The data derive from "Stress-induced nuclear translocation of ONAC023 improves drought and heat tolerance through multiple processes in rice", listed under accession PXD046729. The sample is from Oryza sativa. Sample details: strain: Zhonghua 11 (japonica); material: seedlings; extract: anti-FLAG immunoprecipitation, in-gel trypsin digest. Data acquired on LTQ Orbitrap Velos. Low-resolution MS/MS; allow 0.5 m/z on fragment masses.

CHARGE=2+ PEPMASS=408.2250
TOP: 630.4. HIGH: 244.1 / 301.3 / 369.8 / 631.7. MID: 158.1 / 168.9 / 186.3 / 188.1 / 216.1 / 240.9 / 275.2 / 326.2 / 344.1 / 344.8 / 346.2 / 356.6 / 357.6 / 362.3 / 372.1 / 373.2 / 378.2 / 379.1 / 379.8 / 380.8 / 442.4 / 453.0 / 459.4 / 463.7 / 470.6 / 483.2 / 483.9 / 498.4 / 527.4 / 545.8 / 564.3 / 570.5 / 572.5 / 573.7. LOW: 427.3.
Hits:
  NAC(cam)LLPK	90%
Error: -2.0 ppm; Matched intensity: 35%; Bonds covered: 4 of 6; Neutral mass: 814.435 Da; Order not shown by the fragments: N1-A2, P6-K7
Annotation:
244.1 → y2
357.6 → y3
470.6 → y4
630.4 → y5
186.3 → b2
346.2 → b3
459.4 → b4
572.5 → b5
442.4 → b4-NH3
158.1 → a2